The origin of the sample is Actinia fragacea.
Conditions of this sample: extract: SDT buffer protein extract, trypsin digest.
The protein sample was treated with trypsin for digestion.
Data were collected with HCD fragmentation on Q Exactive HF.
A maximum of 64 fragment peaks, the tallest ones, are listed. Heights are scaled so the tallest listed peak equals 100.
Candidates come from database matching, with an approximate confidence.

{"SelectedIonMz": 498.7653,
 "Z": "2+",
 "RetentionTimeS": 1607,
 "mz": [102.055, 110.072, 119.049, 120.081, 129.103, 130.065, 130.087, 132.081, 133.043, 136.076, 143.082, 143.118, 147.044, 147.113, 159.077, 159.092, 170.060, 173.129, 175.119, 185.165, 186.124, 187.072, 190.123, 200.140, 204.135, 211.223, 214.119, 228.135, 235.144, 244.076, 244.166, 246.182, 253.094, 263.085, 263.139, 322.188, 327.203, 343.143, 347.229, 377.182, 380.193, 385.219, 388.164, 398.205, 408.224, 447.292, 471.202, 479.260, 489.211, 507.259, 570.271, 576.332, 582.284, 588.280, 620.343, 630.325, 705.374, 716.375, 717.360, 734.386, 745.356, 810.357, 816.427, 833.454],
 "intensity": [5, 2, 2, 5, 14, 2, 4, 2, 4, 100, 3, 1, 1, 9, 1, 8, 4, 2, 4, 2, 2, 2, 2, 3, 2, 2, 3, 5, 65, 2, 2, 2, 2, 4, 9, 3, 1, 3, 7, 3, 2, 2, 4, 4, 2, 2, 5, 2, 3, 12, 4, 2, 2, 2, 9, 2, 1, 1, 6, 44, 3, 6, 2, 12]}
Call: YVNLC[+57.0215]TVK 0.99
PTMs: carbamidomethylation on C5
Calculated mass: 995.5110 Da
Precursor error: +5.1 ppm
Share of listed intensity explained: 76%
Protein: UPF0577 protein KIAA1324-like (LOC116295656, A0A6P8HVN7)
Position in protein: 741-748
Neutral mass: 995.516 Da
Identified fragments:
mz,ion
136.08,imm(Y)
235.14,a2
734.39,y6
129.10,y1-H2O
833.45,y7
507.26,y4
263.14,b2
147.11,y1
620.34,y5
347.23,y3
717.36,y6-NH3
228.14,int(NL)
130.09,y1-NH3
388.16,int(NLC[+57.0215])
133.04,imm(C(cam))
214.12,int(VN)
489.21,int(NLC[+57.0215]T)
200.14,int(NL-CO)
377.18,b3
408.22,y7-H2O++
246.18,y2
186.12,int(VN-CO)
816.43,y7-NH3
716.38,y6-H2O
327.20,int(VNL)